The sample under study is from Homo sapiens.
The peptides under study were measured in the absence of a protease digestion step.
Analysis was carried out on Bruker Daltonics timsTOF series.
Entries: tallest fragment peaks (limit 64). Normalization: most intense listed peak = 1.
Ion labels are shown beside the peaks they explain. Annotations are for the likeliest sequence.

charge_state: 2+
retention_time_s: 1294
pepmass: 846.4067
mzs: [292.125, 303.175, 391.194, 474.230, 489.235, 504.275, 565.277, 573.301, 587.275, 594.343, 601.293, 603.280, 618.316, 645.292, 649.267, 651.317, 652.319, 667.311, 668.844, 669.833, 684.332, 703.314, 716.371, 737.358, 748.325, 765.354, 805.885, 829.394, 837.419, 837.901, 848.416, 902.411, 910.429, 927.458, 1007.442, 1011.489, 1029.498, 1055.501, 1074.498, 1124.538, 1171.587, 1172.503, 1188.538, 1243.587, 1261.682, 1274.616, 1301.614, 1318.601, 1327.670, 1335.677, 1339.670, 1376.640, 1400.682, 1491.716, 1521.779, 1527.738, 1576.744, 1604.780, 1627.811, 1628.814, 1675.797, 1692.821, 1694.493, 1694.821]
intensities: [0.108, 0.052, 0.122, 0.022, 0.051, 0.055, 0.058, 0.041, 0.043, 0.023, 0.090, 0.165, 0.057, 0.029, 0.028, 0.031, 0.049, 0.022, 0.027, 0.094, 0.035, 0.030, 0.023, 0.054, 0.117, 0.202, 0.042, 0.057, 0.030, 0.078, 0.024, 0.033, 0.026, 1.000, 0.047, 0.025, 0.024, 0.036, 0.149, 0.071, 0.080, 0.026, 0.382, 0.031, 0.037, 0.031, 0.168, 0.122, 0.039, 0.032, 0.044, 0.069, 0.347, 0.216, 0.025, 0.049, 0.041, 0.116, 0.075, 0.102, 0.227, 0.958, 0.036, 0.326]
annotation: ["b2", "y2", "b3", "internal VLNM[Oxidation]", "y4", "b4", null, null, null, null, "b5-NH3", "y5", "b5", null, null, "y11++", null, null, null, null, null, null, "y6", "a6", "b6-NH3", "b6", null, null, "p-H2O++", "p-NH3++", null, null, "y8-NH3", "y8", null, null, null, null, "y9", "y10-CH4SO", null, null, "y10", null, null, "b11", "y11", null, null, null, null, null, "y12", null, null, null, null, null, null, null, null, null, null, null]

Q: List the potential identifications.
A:
1. YQVLNM[Oxidation]PNLNADQR, almost certain

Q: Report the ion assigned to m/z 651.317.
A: m/z 651.317 represents y11++, namely the last 11 residues (LNMPNLNADQR), charge 2+.